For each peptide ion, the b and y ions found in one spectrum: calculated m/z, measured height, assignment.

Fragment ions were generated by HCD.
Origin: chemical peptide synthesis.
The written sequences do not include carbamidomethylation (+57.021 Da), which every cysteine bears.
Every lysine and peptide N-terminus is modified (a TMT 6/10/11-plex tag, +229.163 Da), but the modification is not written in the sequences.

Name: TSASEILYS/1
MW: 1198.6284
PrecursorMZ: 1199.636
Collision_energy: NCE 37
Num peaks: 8
331.218 11 b1
418.250 15 b2
489.287 17 b3
576.319 26 b4
705.362 100 b5
818.446 37 b6
931.530 14 b7
1094.593 2 b8

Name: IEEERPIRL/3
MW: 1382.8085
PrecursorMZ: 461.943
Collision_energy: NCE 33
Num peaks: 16
132.102 3 y1
249.674 10 y4++
288.203 3 y2
327.724 16 y5++
343.254 14 b1
392.245 100 y6++
401.287 3 y3
443.745 19 b5++
456.767 13 y7++
472.297 30 b2
492.272 2 b6++
498.340 38 y4
521.288 5 y8++
548.814 13 b7++
601.339 60 b3
730.382 9 b4

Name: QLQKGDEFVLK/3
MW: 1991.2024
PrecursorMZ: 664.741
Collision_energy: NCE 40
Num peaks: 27
120.081 4 imm. F
358.229 80 b1
376.276 77 y1
471.313 33 b2
478.818 12 b4++
489.360 66 y2
507.329 6 b5++
564.843 100 b6++
588.428 28 y3
599.371 29 b3
629.364 59 b7++
697.426 11 y8++
702.898 54 b8++
735.497 26 y4
752.432 32 b9++
761.456 12 y9++
808.974 13 b10++
817.998 27 y10++
864.539 36 y5
979.566 7 y6
1013.651 1 b5
1036.588 27 y7
1128.678 10 b6
1257.720 7 b7
1393.846 2 y8
1404.789 5 b8
1503.857 3 b9

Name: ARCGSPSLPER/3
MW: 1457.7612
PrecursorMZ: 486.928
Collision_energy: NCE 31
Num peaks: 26
175.119 100 y1
201.111 2 y3++
229.158 13 b2++
301.169 2 y5++
301.207 2 b1
304.162 1 y2
309.173 6 b3++
337.684 7 b4++
349.695 34 y6++
381.200 23 b5++
401.214 31 y3
429.726 2 b6++
457.308 2 b2
473.242 41 b7++
514.298 11 y4
529.784 85 b8++
578.311 9 b9++
601.330 22 y5
642.832 96 b10++
698.383 60 y6
761.393 3 b5
785.415 6 y7
842.437 8 y8
945.477 6 b7
1002.467 5 y9
1058.561 8 b8

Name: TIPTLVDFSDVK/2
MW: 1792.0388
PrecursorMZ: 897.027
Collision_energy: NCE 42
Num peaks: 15
331.218 100 b1
376.276 26 y1
444.302 35 b2
475.344 34 y2
590.371 5 y3
642.402 7 b4
677.403 6 y4
755.486 4 b5
824.472 8 y5
854.555 1 b6
939.498 4 y6
969.582 3 b7
1038.567 2 y7
1151.651 1 y8
1349.751 3 y10

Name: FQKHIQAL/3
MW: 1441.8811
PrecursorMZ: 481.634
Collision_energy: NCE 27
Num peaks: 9
132.102 10 y1
203.139 8 y2
331.198 12 y3
431.781 18 b3++
444.282 10 y4
500.311 100 b4++
556.853 57 b5++
620.882 12 b6++
656.401 4 b7++

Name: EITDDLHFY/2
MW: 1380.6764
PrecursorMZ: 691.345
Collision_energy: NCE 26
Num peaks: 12
329.150 6 y2
359.213 1 b1
466.208 10 y3
472.297 1 b2
527.274 100 b7++
579.293 12 y4
600.809 49 b8++
688.371 7 b4
694.320 3 y5
803.398 40 b5
916.482 58 b6
1053.541 7 b7

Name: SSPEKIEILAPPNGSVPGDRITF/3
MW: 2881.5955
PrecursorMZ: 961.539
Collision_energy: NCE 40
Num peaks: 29
166.086 1 y1
267.134 2 y2
317.202 10 b1
404.234 10 b2
494.297 15 b5++
536.319 25 y4
550.839 12 b6++
615.361 100 b7++
630.330 7 b4
671.903 53 b8++
678.849 10 y13++
708.367 2 y6
728.445 37 b9++
763.963 15 b10++
805.420 25 y7
904.489 3 y8
987.588 6 b5
991.521 3 y9
1048.542 7 y10
1100.672 3 b6
1162.585 6 y11
1229.714 11 b7
1259.638 14 y12
1342.798 7 b8
1356.691 22 y13
1427.728 5 y14
1455.882 5 b9
1526.919 2 b10
1540.812 2 y15

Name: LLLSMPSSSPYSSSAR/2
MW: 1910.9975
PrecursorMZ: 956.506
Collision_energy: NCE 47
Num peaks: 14
175.119 25 y1
246.156 6 y2
333.188 4 y3
343.254 100 b1
420.220 4 y4
456.338 54 b2
507.252 3 y5
569.422 23 b3
656.454 21 b4
767.368 6 y7
787.495 6 b5
854.400 2 y8
941.432 1 y9
1125.517 3 y11

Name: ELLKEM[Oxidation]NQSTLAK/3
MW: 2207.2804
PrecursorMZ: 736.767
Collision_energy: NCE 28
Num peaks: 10
359.213 50 b1
376.276 100 y1
447.313 100 y2
536.344 100 b5++
560.397 50 y3
661.445 50 y4
666.883 50 b7++
730.913 100 b8++
748.477 100 y5
774.429 50 b9++

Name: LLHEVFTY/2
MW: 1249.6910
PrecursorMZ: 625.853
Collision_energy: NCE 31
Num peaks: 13
182.081 7 y1
283.129 16 y2
343.254 4 b1
361.724 100 b4++
411.258 65 b5++
430.197 2 y3
456.338 11 b2
484.792 16 b6++
535.316 4 b7++
593.397 16 b3
722.440 33 b4
821.508 21 b5
968.577 6 b6

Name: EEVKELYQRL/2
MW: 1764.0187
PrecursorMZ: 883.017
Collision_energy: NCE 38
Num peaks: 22
288.203 17 y2
359.213 80 b1
416.262 19 y3
488.255 94 b2
537.316 43 b5++
579.325 100 y4
587.324 39 b3
593.858 52 b6++
639.393 52 y8++
675.389 53 b7++
692.409 63 y5
703.914 51 y9++
739.419 71 b8++
817.469 66 b9++
821.452 32 y6
944.582 26 b4
1073.624 44 b5
1178.709 31 y7
1186.708 21 b6
1277.778 28 y8
1349.772 13 b7
1406.820 30 y9

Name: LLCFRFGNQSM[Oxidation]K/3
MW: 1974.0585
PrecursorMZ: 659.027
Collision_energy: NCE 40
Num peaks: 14
343.254 76 b1
376.276 100 y1
456.338 60 b2
460.273 12 b5++
523.311 5 y2
610.343 12 y3
616.369 65 b3
619.339 14 b8++
683.369 18 b9++
726.885 10 b10++
763.437 19 b4
816.913 5 y11++
909.466 13 y6
1123.628 6 b7

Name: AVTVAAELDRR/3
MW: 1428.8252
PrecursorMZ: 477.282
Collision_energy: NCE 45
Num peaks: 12
166.114 51 y2++
175.119 100 y1
223.627 3 y3++
280.169 6 y4++
301.207 50 b1
331.220 20 y2
380.209 3 y6++
400.276 62 b2
415.728 4 y7++
501.323 82 b3
515.786 5 y9++
600.392 28 b4